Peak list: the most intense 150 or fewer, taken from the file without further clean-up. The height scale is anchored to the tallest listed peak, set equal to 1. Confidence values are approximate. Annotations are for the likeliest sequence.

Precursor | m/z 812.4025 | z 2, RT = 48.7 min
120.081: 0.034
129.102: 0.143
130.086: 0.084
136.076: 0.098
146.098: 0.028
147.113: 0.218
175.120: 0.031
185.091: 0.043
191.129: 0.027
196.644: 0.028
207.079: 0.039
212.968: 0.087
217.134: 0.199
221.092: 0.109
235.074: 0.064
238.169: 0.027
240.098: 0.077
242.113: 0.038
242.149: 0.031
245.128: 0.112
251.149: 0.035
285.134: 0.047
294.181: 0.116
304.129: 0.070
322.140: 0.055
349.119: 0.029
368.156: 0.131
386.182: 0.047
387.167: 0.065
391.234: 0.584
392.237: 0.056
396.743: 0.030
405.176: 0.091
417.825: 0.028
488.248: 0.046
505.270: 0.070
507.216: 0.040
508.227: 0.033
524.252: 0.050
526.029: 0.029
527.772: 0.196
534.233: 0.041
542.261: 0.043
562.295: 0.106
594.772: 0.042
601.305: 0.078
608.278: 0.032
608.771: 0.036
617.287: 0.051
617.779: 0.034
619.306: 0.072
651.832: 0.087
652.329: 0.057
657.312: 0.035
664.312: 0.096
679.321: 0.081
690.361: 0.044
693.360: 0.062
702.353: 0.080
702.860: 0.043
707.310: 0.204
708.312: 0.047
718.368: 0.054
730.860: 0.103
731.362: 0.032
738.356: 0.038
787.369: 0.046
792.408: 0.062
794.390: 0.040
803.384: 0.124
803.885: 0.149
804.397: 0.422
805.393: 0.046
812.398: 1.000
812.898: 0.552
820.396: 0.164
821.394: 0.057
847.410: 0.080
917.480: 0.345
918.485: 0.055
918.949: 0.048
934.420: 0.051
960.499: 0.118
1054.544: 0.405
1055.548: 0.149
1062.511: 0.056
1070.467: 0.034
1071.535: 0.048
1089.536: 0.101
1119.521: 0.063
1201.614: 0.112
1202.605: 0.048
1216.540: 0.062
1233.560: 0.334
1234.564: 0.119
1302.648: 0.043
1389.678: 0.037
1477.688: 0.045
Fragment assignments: imm(F) 120.081; y1-H2O 129.102; y1-NH3 130.086; imm(Y) 136.076; y1 147.113; internal PF-CO 217.134; b2 221.092; internal PF 245.128; internal HI 251.149; internal FH 285.134; y2 294.181; b3-H2O 304.129; b3 322.140; internal TFH 386.182; y3 391.234; y3 M+1 392.237; b4-H2O 405.176; y4-NH3 488.248; y4 505.270; y9^2+ 527.772; y5 562.295; y10^2+ 601.305; b11-H2O^2+ 608.278; b11-NH3^2+ 608.771; b11^2+ 617.287; y11^2+ 651.832; y11^2+ M+1 652.329; a6 679.321; y6 690.361; y12-H2O^2+ 693.360; y12^2+ 702.353; y12^2+ M+1 702.860; b6 707.310; b6 M+1 708.312; y13^2+ 730.860; y13^2+ M+1 731.362; y7-NH3 787.369; a7 792.408; parent-H2O^2+ 803.384; parent-NH3^2+ 803.885; y7 804.397; y7 M+1 805.393; parent^2+ 812.398; parent^2+ M+1 812.898; b7 820.396; b7 M+1 821.394; y8 917.480; y8 M+1 918.485; y9 1054.544; y9 M+1 1055.548; b9 1062.511; b10 1119.521; y10 1201.614; b11-NH3 1216.540; b11 1233.560; b11 M+1 1234.564; y11 1302.648; b13 1477.688
Suggested sequence: YGTTFHINQGNPFK
Probability correct: 99%
Mods: none; Calculated monoisotopic mass: 1622.7841 Da; Share of listed intensity explained: 80%; Cleavages seen: 13 of 13; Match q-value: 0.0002; Measured neutral mass: 1622.790 Da; Peptide ends: one end was not made by the enzyme

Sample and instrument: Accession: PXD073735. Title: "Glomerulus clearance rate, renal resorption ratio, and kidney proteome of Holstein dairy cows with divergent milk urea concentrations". The sample originates from Bos taurus. The proteins had been digested by trypsin. What were the spectra measured on? Q Exactive HF.